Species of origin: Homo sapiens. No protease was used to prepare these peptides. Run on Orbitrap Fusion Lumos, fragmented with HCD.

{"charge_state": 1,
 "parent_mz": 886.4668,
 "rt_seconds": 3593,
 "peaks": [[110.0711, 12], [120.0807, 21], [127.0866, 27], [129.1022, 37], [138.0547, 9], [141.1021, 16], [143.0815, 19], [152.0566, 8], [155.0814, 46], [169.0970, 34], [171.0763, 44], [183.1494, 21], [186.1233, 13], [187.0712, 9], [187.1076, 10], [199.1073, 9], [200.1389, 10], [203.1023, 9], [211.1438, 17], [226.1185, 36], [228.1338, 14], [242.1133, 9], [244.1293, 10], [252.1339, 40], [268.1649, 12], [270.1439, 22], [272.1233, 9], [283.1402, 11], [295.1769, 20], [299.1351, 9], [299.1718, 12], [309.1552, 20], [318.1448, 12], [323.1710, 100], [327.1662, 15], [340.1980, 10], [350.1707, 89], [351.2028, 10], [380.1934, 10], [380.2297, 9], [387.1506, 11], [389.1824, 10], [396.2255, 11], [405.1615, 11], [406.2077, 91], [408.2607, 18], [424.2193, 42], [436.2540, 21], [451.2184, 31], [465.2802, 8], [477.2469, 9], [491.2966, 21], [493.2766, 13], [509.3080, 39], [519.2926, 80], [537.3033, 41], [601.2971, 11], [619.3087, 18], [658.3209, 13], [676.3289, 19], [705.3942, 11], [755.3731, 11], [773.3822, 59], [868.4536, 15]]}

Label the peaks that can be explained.
PGPA internal 323.17
y3 350.17
b6-18 519.29
y8 773.38
PGPAT internal 424.22
b6 537.30
PGP internal 252.13
a6 509.31
GPA internal 226.12
y4 451.22
PAT internal 270.14
b5 436.25
a2 183.15
y7 676.33
y6 619.31
a5 408.26
b2 211.14
GPAT internal 327.17
prec-18 868.45
y7-18 658.32
b3 268.16
y8-18 755.37
y6-18 601.30
b8 705.39

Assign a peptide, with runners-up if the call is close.
LPGPATPAY
Confidence: very high

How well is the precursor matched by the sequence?
m/z calculated: 886.4669. Resulting error: -0.1 ppm.

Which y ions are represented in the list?
y3, y4, y6, y7 and y8.